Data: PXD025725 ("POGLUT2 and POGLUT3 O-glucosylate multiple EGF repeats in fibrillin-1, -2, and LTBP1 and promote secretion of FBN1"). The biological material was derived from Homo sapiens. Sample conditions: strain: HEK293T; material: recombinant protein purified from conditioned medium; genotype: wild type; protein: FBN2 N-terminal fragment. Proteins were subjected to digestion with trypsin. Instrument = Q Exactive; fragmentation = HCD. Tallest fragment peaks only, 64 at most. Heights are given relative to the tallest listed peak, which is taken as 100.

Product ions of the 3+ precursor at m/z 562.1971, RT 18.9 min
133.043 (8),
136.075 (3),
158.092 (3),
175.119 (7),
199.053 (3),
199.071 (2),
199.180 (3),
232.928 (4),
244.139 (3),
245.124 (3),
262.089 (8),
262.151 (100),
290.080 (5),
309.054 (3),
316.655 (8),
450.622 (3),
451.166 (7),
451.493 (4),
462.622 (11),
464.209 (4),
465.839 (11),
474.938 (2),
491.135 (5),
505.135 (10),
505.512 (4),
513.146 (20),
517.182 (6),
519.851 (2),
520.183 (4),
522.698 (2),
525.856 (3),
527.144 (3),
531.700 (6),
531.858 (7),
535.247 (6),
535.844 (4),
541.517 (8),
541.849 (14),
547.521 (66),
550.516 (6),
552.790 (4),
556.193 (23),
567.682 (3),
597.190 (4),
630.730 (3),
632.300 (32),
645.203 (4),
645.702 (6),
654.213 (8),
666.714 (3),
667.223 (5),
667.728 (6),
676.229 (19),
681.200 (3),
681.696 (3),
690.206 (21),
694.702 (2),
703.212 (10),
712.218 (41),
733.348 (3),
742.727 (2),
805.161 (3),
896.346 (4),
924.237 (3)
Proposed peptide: C[+57.0215]EC[+57.0215]EMGFTPASDSR plus a calcium ion in place of two protons (+37.947 Da), site not determined, probability 90%
Protein: Fibrillin-2 (FBN2, P35556); Residues: 1474-1487
Fragment annotation:
| m/z | ion |
|---|---|
| 133.043 | a1 |
| 158.092 | y1-NH3 |
| 175.119 | y1 |
| 244.139 | y2-H2O |
| 245.124 | y2-NH3 |
| 262.089 | a2 |
| 262.151 | y2 |
| 290.080 | b2 |
| 316.655 | y6^2 |
| 464.209 | y4 |
| 465.839 | y12^3 |
| 535.247 | y5 |
| 556.193 | p-H2O^3 |
| 632.300 | y6 |
| 733.348 | y7 |
| 805.161 | b6 |